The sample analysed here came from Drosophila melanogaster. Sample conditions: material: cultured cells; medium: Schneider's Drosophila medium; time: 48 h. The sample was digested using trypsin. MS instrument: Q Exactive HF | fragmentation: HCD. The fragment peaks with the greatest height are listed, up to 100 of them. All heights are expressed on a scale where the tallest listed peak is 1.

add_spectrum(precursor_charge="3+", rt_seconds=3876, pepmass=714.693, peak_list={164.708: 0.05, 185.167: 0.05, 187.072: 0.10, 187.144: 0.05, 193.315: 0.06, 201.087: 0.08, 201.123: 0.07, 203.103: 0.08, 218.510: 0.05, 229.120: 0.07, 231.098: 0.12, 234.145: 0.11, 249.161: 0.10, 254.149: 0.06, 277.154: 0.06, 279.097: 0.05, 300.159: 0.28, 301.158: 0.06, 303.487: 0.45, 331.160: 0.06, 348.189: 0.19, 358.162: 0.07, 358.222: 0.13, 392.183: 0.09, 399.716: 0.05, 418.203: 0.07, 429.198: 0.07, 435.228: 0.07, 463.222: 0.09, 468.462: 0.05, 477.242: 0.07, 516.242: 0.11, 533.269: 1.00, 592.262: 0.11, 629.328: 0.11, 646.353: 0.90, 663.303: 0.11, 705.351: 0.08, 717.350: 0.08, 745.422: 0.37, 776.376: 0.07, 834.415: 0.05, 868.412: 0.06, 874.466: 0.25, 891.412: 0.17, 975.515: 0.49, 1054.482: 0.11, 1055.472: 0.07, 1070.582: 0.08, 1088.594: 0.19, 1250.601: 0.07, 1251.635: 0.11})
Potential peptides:
1) ADLYAELDYLTEVIGQNSK [secure]
Modifications: none; Molecular formula: C95H148N22O34; Calculated mass: 2141.0528 Da; Share of listed intensity explained: 77%; Bond coverage: 14 of 18; Observed mass: 2141.057 Da; Residues the ladder does not order: A1-D2, A5-E6, G15-Q16, S18-K19
Assignments:
* 187.072 = b2
* 201.087 = int AE
* 201.123 = int DL-CO
* 203.103 = int TE-CO
* 229.120 = int DL
* 231.098 = int TE
* 234.145 = y2
* 249.161 = int LY-CO
* 277.154 = int LY
* 279.097 = int DY
* 300.159 = b3
* 331.160 = y3-NH3
* 348.189 = y3
* 358.162 = int ELD
* 392.183 = int DLY
* 429.198 = int AELD
* 435.228 = a4
* 463.222 = b4
* 516.242 = b5-H2O
* 533.269 = y5
* 629.328 = y6-NH3
* 646.353 = y6
* 663.303 = b6
* 745.422 = y7
* 776.376 = b7
* 874.466 = y8
* 891.412 = b8
* 975.515 = y9
* 1054.482 = b9
* 1070.582 = y10-H2O
* 1088.594 = y10
* 1250.601 = b11-H2O